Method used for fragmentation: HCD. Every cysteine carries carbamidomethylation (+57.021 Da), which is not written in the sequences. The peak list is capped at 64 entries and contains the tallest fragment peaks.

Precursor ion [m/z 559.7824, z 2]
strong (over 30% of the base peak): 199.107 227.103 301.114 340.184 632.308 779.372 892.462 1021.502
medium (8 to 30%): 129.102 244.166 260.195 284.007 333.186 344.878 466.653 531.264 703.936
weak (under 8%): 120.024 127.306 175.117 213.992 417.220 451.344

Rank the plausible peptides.
PEIFTNNQR
Chance of being right: 0.99

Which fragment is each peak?
* 175.117 = y1
* 417.220 = y3
* 531.264 = y4
* 632.308 = y5
* 779.372 = y6
* 892.462 = y7
* 1021.502 = y8
* 227.103 = b2
* 340.184 = b3
* 199.107 = a2

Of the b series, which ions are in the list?
b2 and b3.

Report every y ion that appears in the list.
y1, y3, y4, y5, y6, y7 and y8.

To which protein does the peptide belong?
Sciellin (SCEL, O95171), residues 496 to 504.

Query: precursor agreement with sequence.
Taking 559.7831 as the calculated m/z, the error equals -1.2 ppm.